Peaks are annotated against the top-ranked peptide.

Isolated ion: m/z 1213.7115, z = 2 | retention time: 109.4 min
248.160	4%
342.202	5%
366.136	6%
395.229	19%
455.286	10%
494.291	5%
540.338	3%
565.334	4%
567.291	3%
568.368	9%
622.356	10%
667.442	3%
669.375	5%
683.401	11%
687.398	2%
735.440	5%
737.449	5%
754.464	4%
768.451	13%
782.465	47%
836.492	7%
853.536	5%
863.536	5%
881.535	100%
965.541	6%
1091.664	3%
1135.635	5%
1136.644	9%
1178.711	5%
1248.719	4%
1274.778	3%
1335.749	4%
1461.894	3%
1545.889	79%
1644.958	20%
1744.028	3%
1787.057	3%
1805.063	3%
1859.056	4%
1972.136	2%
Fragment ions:
mz,ion
248.160,y2+
342.202,b3+
395.229,y3+
455.286,b4+
565.334,y5+
568.368,b5+
622.356,y6+
683.401,b6+
735.440,y7+
782.465,b7+
836.492,y8+
853.536,a8+
881.535,b8+
1091.664,b10+
1135.635,y11+
1178.711,b11+
1248.719,y12+
1335.749,y13+
1461.894,b14+
1545.889,y15+
1644.958,y16+
1744.028,y17+
1787.057,b17-H2O+
1805.063,b17+
1859.056,y18+
1972.136,y19+
Match: DLLLLDVVPLSLGIETLGAVFTK [99%]
Modified residues: none | Elemental formula: C114H192N24O33 | Theoretical neutral mass: 2425.4084 Da | Intensity explained: 84%

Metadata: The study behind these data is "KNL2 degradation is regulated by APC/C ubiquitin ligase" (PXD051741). The sample analysed here came from Arabidopsis thaliana. Recorded for this sample: extract: IgG bead affinity purification, in-gel tryptic digest. Enzyme: trypsin. Instrument: maXis.